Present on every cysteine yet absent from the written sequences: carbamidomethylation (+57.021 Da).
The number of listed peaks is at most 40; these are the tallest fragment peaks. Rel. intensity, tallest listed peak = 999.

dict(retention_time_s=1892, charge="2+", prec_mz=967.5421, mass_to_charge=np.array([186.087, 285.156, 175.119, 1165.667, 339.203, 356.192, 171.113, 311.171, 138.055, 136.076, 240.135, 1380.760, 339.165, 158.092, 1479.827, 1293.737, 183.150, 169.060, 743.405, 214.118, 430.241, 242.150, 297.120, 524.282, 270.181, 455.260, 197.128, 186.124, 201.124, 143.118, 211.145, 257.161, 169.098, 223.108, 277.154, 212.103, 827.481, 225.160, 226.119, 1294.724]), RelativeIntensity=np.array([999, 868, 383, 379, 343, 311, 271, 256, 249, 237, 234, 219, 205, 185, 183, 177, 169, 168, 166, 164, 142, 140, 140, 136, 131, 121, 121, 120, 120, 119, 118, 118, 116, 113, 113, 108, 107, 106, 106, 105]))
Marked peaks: 430.241 is y4; 827.481 is y8; 1165.667 is y11; 1293.737 is y13; 1380.760 is y14; 1479.827 is y15; 186.087 is b2; 285.156 is b3; 356.192 is b4; 455.260 is b5; 169.060 is b2-NH3; 339.165 is b4-NH3; 158.092 is a2; 257.161 is a3; 143.118 is int(VA-CO); 169.098 is int(AP); 171.113 is int(VA); 183.150 is int(PL-CO); 186.124 is int(NV-CO); 211.145 is int(PL); 214.118 is int(NV); 226.119 is int(GAP); 242.150 is int(LQ); 270.181 is int(VAV); 339.203 is int(PLQ); 524.282 is int(PLQGQ)
Proposed peptide: ANVAVVSGAPLQGQLVARPS [0.90]
Mods: none
Chemical formula: C84H144N26O26
Calculated mass: 1933.0745 Da
Explained intensity: 71%
Cleavages seen: 9 of 19
Protein match: Syntenin-1 (SDCBP, O00560)
Species: Homo sapiens

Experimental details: Biological source: Homo sapiens. The sample: material: urinary exosomes. Fragmentation used: HCD.